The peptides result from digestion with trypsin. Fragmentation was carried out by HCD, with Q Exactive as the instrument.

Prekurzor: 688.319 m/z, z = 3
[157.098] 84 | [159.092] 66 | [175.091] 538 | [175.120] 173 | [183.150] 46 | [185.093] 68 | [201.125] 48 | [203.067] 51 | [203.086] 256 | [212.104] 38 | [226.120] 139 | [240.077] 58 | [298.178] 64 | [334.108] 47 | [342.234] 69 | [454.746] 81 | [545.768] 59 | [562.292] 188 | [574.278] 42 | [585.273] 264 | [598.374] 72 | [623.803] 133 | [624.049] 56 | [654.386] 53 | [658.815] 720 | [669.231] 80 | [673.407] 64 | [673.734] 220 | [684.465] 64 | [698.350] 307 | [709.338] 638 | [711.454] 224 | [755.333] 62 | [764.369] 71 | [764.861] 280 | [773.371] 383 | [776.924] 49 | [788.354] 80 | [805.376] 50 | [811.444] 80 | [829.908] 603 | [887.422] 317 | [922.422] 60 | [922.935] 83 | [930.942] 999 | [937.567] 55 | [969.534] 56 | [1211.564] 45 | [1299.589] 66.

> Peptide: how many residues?
18 residues in total.

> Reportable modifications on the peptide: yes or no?
Yes, it has carbamidomethylation on C15.

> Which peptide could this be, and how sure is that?
AMSDLQTPEWVGADC[Carbamidomethyl]ARR
Conf.: 99%

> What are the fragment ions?
y1 175.120
y4 562.292
y7 805.376
y9^2 545.768
y11^2 658.815
y12^2 709.338
y13^2 773.371
y14^2 829.908
y15^2 887.422
y16^2 930.942
b2 203.086
y7-NH3 788.354
y11-NH3 1299.589
y13-H2O^2 764.369
y13-NH3^2 764.861
y16-NH3^2 922.422
a2 175.091
internal VG 157.098
internal SD 203.067
internal MSD 334.108
immonium W 159.092